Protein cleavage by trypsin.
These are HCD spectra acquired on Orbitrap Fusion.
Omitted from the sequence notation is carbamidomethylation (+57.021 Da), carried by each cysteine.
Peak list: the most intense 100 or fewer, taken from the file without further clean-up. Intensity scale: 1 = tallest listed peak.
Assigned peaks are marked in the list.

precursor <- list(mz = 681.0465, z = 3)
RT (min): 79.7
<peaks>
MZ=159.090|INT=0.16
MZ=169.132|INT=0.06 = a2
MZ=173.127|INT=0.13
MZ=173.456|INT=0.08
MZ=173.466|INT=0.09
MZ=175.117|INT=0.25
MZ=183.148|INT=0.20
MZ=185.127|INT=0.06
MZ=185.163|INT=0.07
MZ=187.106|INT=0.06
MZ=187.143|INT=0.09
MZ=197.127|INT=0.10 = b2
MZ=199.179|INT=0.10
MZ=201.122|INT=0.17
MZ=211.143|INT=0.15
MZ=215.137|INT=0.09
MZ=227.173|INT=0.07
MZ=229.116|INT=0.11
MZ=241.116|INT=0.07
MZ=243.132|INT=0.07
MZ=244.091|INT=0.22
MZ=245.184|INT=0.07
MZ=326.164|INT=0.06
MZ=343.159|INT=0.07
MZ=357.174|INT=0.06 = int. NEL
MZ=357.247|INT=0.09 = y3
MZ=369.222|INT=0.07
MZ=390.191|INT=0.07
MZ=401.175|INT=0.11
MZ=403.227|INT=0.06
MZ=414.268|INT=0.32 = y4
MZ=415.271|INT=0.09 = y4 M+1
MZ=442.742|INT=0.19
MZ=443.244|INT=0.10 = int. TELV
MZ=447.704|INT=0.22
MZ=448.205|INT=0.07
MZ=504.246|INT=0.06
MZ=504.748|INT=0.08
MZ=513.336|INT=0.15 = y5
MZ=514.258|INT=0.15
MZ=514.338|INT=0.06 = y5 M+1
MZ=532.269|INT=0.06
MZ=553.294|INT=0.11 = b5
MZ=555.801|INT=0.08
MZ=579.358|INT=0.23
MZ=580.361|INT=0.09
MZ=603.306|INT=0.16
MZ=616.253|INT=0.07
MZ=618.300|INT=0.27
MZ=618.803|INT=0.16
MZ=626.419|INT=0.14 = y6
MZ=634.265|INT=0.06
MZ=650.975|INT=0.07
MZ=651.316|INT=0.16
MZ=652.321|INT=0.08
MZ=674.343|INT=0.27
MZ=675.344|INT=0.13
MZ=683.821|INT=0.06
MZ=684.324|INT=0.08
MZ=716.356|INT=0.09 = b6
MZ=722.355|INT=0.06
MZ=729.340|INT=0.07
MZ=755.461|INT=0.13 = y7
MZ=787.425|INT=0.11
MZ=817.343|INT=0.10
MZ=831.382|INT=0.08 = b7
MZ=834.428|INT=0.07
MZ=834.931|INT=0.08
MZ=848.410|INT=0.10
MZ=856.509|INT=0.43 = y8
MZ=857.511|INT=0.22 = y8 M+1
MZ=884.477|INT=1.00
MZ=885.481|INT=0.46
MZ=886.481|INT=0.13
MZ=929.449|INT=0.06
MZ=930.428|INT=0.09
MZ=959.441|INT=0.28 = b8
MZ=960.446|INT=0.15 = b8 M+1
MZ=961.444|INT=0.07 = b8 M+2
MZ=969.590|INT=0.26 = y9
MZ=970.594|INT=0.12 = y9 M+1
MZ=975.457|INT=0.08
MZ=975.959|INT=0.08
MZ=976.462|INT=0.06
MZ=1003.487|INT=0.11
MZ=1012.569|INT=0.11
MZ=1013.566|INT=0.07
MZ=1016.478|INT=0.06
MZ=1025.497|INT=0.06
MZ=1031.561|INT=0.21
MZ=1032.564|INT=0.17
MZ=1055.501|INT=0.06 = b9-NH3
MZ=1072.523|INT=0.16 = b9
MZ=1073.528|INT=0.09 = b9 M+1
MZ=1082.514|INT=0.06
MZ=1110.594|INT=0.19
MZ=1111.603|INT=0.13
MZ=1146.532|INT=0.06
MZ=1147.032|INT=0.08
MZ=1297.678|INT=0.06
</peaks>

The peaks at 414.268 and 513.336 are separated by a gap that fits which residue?
Observed 99.068, residue mass 99.068, matched to valine (V).

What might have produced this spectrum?
- VPNELYDQILTELVGPIK | very strong, 99%